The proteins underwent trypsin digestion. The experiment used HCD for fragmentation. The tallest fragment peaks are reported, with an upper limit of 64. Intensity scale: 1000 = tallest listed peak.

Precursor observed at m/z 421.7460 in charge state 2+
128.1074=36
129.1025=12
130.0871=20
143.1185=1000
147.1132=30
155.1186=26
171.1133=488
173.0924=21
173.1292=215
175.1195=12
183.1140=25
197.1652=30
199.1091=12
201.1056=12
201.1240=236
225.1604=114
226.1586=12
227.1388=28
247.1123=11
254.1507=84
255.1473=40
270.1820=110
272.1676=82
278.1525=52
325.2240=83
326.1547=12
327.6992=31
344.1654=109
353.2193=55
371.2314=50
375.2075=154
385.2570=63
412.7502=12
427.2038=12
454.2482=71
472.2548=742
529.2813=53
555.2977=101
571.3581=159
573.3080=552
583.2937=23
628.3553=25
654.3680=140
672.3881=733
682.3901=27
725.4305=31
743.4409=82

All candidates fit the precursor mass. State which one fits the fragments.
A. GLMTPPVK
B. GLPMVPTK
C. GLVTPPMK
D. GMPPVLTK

GLVTPPMK, candidate C. Tally of matched b and y ions: 3 for A, 3 for B, 7 for C and 1 for D.

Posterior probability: 99%
Fragment ions:
* 129.1025 = y1-H2O
* 130.0871 = y1-NH3
* 143.1185 = a2
* 147.1132 = y1
* 171.1133 = b2
* 173.1292 = int(VT-CO)
* 183.1140 = int(VT-H2O)
* 199.1091 = int(TP)
* 201.1240 = int(VT)
* 270.1820 = b3
* 278.1525 = y2
* 326.1547 = int(PPM)
* 353.2193 = b4-H2O
* 371.2314 = b4
* 375.2075 = y3
* 427.2038 = int(TPPM)
* 454.2482 = y4-H2O
* 555.2977 = y5-H2O
* 573.3080 = y5
* 654.3680 = y6-H2O